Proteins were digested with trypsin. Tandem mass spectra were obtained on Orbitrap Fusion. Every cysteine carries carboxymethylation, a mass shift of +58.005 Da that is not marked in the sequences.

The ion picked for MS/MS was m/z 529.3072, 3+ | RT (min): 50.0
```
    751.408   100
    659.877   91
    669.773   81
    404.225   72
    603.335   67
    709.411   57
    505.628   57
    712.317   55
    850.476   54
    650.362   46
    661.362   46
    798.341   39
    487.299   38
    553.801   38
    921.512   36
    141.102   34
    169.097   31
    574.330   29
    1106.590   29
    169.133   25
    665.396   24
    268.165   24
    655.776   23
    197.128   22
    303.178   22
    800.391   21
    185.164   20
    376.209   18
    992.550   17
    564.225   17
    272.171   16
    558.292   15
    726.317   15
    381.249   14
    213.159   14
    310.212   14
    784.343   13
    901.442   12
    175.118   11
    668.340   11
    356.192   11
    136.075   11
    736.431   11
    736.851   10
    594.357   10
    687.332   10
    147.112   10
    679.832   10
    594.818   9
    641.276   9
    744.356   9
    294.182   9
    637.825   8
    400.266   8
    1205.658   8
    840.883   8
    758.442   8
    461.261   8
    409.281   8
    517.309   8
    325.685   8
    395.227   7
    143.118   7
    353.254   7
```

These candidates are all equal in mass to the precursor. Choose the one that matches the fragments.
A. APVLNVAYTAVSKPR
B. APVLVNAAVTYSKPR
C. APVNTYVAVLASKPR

B = APVLVNAAVTYSKPR. b and y ions matched in the spectrum: 17 for A, 24 for B and 8 for C.

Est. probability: 0.99
Fragment matches: 175.118 is y1, 272.171 is y2, 400.266 is y3, 487.299 is y4, 650.362 is y5, 325.685 is y5(2+), 751.408 is y6, 376.209 is y6(2+), 850.476 is y7, 921.512 is y8, 461.261 is y8(2+), 992.550 is y9, 1106.590 is y10, 553.801 is y10(2+), 1205.658 is y11, 603.335 is y11(2+), 659.877 is y12(2+), 709.411 is y13(2+), 505.628 is y14(3+), 169.097 is b2, 268.165 is b3, 381.249 is b4, 594.357 is b6, 665.396 is b7, 736.431 is b8, 594.818 is y11-NH3(2+), 141.102 is a2, 353.254 is a4, 169.133 is PV-CO internal, 185.164 is VL-CO internal, 197.128 is PV internal, 213.159 is VL internal, 310.212 is PVL internal, 356.192 is VNAA internal, 409.281 is PVLV internal, 136.075 is imm Y